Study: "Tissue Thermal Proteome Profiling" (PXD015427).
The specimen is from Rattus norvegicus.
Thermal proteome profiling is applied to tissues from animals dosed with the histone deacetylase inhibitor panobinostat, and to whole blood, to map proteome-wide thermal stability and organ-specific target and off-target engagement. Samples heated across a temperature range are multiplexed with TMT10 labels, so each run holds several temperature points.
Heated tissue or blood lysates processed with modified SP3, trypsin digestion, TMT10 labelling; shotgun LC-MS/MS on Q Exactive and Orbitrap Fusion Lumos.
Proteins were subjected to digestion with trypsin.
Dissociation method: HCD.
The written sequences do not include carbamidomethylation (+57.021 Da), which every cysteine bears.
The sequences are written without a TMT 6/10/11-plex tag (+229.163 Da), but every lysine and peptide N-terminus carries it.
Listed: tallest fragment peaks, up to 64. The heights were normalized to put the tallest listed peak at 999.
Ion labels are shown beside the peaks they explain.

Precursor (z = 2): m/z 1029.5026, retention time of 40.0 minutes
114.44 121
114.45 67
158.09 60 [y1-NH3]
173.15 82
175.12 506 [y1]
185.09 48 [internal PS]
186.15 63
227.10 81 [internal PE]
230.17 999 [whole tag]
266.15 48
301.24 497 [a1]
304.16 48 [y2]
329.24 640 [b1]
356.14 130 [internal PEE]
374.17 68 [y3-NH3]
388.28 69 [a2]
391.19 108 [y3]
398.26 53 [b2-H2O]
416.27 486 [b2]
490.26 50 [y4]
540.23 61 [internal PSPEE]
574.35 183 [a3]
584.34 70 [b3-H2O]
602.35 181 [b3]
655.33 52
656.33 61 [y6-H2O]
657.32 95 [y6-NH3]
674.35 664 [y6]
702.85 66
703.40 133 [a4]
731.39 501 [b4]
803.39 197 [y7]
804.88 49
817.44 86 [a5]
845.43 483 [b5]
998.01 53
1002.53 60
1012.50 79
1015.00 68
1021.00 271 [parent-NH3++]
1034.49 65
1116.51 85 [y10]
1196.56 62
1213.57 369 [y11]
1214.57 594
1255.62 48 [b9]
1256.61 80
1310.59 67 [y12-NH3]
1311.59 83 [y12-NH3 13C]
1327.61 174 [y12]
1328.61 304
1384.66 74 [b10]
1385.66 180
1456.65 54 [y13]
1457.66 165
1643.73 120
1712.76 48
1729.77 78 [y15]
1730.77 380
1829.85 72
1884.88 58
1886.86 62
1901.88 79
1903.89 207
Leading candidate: VSWENPSPEEPSVSER - 0.99
Mods: only the fixed ones; Molecular formula: C86[13C]4H137N22[15N]O32; Mass error: +0.1 ppm; Bonds covered: 12 of 15; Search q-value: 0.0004; Measured neutral mass: 2056.991 Da